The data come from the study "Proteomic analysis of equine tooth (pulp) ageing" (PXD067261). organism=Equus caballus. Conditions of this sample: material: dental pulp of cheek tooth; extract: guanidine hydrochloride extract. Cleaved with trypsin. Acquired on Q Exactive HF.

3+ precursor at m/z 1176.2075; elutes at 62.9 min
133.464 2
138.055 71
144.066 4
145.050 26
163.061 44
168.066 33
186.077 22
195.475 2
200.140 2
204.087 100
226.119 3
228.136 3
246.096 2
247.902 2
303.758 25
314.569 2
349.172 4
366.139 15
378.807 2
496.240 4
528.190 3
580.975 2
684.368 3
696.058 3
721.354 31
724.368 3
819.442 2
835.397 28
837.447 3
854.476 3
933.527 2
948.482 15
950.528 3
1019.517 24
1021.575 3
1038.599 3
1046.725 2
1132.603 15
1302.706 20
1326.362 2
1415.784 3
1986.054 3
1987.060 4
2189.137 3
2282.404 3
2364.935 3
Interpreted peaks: 349.172 = y3 +SDK, 496.240 = y4 +F, 721.354 = y6 +PQ, 835.397 = y7 +N, 948.482 = y8 +I, 1019.517 = y9 +A, 1132.603 = y10 +L, 1302.706 = y12 +GL, 1415.784 = y13 +L, 228.136 = b2 +NL, 684.368 = b6, 854.476 = b8 +GL, 1038.599 = b10 +LA, 724.368 = b7-NH3, 837.447 = b8-NH3, 950.528 = b9-NH3, 1021.575 = b10-NH3, 200.140 = a2, 138.055 = ox HexNAc fragment, 144.066 = ox HexNAc fragment, 168.066 = ox HexNAc-2H2O, 186.077 = ox HexNAc-H2O, 204.087 = ox HexNAc, 366.139 = ox HexHexNAc, 528.190 = ox Hex2HexNAc, 1986.054 = Y0, 2189.137 = Y1, 226.119 = int(PQ), 1987.060 = Y0 M+1
Best candidate: N[Glycan:HexNAc2Hex7]LTNQLGLLAINPQFSDK (good)
Mods: an N-glycan of composition HexNAc2Hex7 on N1 | Precursor error: +4.0 ppm | From protein: Myeloperoxidase (MPO, F7BZ88) | Neutral mass: 3525.601 Da | Residues whose order the peaks leave open: N1-L2, T3-Q5, G7-L8, P13-Q14, S16-K18